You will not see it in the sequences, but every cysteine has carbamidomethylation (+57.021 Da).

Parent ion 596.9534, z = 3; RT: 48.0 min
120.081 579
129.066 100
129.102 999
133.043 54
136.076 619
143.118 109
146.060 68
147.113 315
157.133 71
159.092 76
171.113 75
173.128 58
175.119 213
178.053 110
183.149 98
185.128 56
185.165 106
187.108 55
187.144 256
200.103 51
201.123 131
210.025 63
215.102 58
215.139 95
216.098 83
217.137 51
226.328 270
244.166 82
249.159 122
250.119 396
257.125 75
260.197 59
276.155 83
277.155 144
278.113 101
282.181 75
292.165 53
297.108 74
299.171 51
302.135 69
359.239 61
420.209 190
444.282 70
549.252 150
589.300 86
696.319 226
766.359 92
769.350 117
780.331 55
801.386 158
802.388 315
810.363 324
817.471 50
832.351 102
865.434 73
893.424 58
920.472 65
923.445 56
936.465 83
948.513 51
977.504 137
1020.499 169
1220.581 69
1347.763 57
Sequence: NYYKAEPLNFEGSEK (near certain)
Mods: none
Monoisotopic mass: 1787.8366 Da
Precursor error: +1.0 ppm
Explained intensity: 49%
Bond coverage: 10 of 14
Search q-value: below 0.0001
Residues whose order the peaks leave open: N1-Y2, Y3-K4, A5-E6, G12-S13
Peak assignments:
mz,ion
147.113,y_1
276.155,y_2
420.209,y_4
549.252,y_5
696.319,y_6
810.363,y_7
923.445,y_8
1020.499,y_9
1220.581,y_11
278.113,b_2
769.350,b_6
129.102,y_1-18
250.119,a_2
120.081,immonium F
136.076,immonium Y

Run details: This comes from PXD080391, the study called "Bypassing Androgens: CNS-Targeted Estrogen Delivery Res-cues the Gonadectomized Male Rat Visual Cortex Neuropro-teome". The biological material was derived from Rattus norvegicus. Recorded for this sample: strain: Brown Norway; material: visual cortex; treatment: orchiectomy. The proteins were cleaved with trypsin. Note that the instrument was Orbitrap Exploris 480.